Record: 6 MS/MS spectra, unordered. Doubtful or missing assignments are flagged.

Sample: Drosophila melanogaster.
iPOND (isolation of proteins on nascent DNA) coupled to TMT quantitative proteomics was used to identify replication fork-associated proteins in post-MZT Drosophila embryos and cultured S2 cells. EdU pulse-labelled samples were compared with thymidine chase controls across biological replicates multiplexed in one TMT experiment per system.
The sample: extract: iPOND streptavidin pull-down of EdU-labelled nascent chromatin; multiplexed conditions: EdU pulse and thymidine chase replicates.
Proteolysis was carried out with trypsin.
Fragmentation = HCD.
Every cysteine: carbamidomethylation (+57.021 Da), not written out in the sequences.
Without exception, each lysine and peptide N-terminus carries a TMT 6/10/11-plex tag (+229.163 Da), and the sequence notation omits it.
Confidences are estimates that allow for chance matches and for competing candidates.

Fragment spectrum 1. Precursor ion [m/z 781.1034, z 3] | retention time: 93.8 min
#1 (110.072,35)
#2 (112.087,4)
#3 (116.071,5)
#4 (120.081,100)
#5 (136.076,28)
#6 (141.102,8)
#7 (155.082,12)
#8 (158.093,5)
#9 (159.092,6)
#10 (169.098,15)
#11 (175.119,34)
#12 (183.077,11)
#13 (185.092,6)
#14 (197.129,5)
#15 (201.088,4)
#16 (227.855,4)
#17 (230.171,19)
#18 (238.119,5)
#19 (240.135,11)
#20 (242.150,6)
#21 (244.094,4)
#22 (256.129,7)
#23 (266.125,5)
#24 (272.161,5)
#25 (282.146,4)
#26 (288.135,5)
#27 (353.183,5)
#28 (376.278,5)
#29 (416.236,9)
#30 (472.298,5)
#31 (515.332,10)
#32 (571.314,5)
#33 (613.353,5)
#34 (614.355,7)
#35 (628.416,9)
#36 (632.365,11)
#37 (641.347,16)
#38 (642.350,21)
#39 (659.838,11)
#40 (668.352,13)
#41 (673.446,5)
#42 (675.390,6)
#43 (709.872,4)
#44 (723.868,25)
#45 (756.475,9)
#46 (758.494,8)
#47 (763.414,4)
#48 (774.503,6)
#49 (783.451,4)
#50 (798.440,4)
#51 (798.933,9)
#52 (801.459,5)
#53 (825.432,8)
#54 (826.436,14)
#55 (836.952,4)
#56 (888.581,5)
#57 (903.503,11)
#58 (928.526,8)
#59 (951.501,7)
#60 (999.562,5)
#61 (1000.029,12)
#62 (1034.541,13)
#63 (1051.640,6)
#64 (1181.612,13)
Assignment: GEPGAP(+15.99)APAALDYLTGILITR
Match confidence: very low
Runners-up: GEP(+15.99)GAPAPAALDYLTGILITR (very low)
Fragment assignments, taking the likeliest candidate: y1 175.119 | imm Y 136.076 | tag ion 230.171 | b5 641.347 | y7-NH3 756.475 | b2 416.236 | b7 825.432 | a5 613.353 | y1-NH3 158.093 | imm R-NH3 112.087

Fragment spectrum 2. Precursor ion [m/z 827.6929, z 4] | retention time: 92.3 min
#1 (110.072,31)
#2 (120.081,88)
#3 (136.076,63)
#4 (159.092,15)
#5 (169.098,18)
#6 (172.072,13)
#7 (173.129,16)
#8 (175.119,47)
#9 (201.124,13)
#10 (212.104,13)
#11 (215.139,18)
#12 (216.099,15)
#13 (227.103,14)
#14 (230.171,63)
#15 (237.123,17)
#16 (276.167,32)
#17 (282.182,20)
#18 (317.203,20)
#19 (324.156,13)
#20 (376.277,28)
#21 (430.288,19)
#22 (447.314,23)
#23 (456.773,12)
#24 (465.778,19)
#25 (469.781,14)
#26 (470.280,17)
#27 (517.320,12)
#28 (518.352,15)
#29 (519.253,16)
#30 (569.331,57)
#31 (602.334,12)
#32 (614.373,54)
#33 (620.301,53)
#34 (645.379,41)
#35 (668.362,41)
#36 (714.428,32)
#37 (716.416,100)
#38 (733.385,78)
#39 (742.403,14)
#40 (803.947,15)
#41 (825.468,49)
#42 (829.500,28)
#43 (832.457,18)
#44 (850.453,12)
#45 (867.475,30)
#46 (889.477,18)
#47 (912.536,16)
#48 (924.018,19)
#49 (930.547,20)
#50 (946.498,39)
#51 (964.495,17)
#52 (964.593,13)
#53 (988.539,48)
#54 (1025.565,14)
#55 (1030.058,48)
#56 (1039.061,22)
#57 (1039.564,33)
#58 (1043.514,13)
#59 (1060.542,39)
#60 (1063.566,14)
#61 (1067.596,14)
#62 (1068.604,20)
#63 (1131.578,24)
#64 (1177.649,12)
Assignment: SISQAITYEINRQLETVANGGVITNETR picked at isotope +1
Match confidence: very high
Runners-up: none
Source protein: Glutamyl-tRNA(Gln) amidotransferase subunit B, mitochondrial (GatB, Q9VCD0)
Fragment assignments: b5 716.416 | y6 733.385 | tag ion 230.171 | imm Y 136.076 | y5 620.301 | b16-H2O^2 1030.058 | b15^2 988.539 | y1 175.119 | b4 645.379 | y10 1060.542 | y9 946.498 | b16^2 iso1 1039.564 | y2 276.167 | b13^2 867.475 | b6 829.500 | y11 1131.578 | b16^2 1039.061 | b7 930.547 | b1 317.203 | b2 430.288 | b14^2 924.018 | int IT 215.139 | y8 889.477 | y7 832.457 | int IS-CO 173.129 | b7-H2O 912.536 | y4 519.253 | int SQ 216.099 | int IS 201.124 | int NG 172.072 | y10-NH3 1043.514 | b3 517.320

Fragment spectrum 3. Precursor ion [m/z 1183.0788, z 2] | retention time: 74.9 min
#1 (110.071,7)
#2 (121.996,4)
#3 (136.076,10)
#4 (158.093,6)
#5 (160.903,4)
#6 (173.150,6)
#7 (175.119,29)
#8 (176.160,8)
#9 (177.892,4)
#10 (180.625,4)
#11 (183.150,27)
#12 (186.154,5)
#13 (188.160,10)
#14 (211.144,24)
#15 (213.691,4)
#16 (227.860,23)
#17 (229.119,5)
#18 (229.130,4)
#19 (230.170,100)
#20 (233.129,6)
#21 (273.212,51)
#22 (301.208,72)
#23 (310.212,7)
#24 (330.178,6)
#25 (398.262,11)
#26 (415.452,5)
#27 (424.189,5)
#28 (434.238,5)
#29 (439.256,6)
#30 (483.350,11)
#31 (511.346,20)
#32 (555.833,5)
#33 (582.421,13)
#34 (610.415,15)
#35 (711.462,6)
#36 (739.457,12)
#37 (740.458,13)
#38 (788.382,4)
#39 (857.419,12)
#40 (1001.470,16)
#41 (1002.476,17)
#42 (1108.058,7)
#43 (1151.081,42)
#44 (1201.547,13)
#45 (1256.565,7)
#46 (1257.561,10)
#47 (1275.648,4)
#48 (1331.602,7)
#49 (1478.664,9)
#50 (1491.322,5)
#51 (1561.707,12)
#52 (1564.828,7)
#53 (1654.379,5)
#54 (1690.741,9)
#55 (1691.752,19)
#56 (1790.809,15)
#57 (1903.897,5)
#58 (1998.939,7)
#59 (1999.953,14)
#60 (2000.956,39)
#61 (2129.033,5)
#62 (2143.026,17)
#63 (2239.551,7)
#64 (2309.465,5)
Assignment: APIVEM(+15.99)FEAEGSPYYSTAR picked at isotope +2
Match confidence: very high
Runners-up: none
Source protein: Probable methylcrotonoyl-CoA carboxylase beta chain, mitochondrial (Mccc2, Q9V9A7)
Fragment assignments: tag ion 230.170 | b1 301.208 | a1 273.212 | b16-H2O iso2 2000.956 | y1 175.119 | b3 511.346 | y9 iso1 1002.476 | y9 1001.470 | b4 610.415 | b16-H2O iso1 1999.953 | y11 1201.547 | b5 iso1 740.458 | a4 582.421 | y7 857.419 | b5 739.457 | b2 398.262 | a3 483.350 | imm Y 136.076 | int PIV 310.212 | b16-H2O 1998.939 | int PIVE 439.256 | y3-NH3 330.178 | y1-NH3 158.093 | a5 711.462 | int PYY 424.189 | y4 434.238 | y2-NH3 229.130

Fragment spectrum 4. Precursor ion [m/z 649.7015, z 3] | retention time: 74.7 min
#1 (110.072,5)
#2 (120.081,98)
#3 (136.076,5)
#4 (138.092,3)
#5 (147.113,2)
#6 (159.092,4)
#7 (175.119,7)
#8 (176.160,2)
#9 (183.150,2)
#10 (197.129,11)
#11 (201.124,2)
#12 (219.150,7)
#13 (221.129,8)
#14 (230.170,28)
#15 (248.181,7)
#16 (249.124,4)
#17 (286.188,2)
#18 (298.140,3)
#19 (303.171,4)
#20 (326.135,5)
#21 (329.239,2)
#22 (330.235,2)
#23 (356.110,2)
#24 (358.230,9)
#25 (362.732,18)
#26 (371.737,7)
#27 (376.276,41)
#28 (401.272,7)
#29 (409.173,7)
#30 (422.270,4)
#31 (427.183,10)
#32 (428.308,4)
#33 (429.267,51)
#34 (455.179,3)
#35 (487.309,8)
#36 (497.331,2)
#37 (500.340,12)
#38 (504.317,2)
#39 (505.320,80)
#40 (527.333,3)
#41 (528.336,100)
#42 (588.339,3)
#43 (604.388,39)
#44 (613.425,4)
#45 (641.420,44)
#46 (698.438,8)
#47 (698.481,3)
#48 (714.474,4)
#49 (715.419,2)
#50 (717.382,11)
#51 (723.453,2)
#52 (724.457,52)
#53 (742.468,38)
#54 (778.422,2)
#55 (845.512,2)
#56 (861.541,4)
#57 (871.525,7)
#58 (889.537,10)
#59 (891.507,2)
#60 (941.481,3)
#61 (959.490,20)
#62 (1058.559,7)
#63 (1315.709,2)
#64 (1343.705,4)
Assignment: GAAVITFVD(-18.01)EEVEK
Match confidence: moderate
Runners-up: GAAVITFVDEE(-18.01)VEK (very low); GAAVITFVDE(-18.01)EVEK (very low)
Source protein: GM14617p (Mccc1, Q9V9T5)
Fragment assignments, taking the likeliest candidate: b4 528.336 | imm F 120.081 | y2 505.320 | b6-H2O 724.457 | b3 429.267 | b5 641.420 | y1 376.276 | y3 604.388 | b6 742.468 | tag ion 230.170 | y6 959.490 | a4 500.340 | b7 889.537 | b2 358.230 | y2-H2O 487.309 | int TF-CO 221.129 | y7 1058.559 | a3 401.272 | b7-H2O 871.525 | int VD(-18.01)E 326.135 | int TF 249.124 | a5 613.425 | a7 861.541 | a6 714.474 | b11 1343.705 | int VD(-18.01)EE 455.179 | y6-H2O 941.481 | int D(-18.01)EE 356.110 | a11 1315.709 | a2 330.235 | y4-H2O 715.419

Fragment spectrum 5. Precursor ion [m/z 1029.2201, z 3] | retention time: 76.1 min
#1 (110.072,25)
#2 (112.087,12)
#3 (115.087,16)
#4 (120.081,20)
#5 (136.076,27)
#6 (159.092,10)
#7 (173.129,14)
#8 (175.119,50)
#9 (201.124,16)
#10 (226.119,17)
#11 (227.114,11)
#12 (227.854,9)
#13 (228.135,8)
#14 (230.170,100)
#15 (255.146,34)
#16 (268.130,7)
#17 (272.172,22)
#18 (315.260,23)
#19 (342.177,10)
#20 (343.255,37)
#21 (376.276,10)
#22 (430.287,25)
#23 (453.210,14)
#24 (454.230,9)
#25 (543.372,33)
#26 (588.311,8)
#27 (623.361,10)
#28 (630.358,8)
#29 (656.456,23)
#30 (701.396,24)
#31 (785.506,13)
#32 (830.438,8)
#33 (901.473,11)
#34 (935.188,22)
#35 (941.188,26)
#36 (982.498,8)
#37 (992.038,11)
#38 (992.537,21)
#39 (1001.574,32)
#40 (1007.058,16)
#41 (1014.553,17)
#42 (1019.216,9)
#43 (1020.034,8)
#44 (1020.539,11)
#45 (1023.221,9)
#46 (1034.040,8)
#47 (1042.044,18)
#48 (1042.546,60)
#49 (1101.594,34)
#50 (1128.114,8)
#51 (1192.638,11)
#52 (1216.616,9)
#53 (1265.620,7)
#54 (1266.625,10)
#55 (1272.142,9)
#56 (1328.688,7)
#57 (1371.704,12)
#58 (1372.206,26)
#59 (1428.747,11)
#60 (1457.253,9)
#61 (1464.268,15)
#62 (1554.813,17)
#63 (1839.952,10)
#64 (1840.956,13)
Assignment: LSLLETDSRPSTPQLDTVAELGTASPR picked at isotope +2
Match confidence: very high
Runners-up: none
Source protein: Protein slender lobes (sle, Q8INM3)
Fragment assignments: tag ion 230.170 | y20^2 iso1 1042.546 | y1 175.119 | b1 343.255 | y2-NH3 255.146 | y11 1101.594 | b3 543.372 | b7 1001.574 | b2 430.287 | y7 701.396 | b4 656.456 | a1 315.260 | y2 272.172 | b16^2 iso1 992.537 | y20^2 1042.044 | y15 1554.813 | int PQ 226.119 | int SL 201.124 | int SL-CO 173.129 | b5 785.506 | y18 iso1 1840.956 | imm R-NH3 112.087 | b16^2 992.038 | y9 901.473 | y3-NH3 342.177 | y18 1839.952 | y12 1216.616 | int PQLD 454.230 | b17-NH3^2 1034.040 | y6 588.311 | y8 830.438

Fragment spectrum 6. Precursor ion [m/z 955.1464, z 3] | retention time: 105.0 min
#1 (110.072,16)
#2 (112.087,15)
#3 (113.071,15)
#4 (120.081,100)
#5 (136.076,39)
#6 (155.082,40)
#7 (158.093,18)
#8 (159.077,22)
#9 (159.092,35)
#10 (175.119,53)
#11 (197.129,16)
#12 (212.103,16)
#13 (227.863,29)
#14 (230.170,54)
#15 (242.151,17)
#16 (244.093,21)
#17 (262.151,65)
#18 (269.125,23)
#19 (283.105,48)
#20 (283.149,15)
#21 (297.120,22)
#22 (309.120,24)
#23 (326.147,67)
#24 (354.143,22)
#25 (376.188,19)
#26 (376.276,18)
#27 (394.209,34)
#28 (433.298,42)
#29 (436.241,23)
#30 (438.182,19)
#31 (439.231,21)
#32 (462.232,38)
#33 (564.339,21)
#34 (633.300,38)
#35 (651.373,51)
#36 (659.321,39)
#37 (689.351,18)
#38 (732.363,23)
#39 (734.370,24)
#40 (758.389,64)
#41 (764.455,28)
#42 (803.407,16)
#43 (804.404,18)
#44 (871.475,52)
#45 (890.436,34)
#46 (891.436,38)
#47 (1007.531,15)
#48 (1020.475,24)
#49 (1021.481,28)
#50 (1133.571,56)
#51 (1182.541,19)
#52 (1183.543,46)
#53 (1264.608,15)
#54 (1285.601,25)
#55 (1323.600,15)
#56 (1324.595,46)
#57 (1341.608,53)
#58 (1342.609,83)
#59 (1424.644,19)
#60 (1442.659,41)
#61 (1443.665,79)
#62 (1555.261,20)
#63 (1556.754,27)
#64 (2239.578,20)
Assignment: NAEDVLFDMFASEETGLISMGK picked at isotope +1
Match confidence: high
Runners-up: none
Fragment assignments: imm F 120.081 | b5 758.389 | b8 1133.571 | tag ion 230.170 | b6 871.475 | y4 651.373 | y2 433.298 | b4 659.321 | y5 764.455 | y3 564.339 | int LFD 376.188 | y1 376.276 | b9 1264.608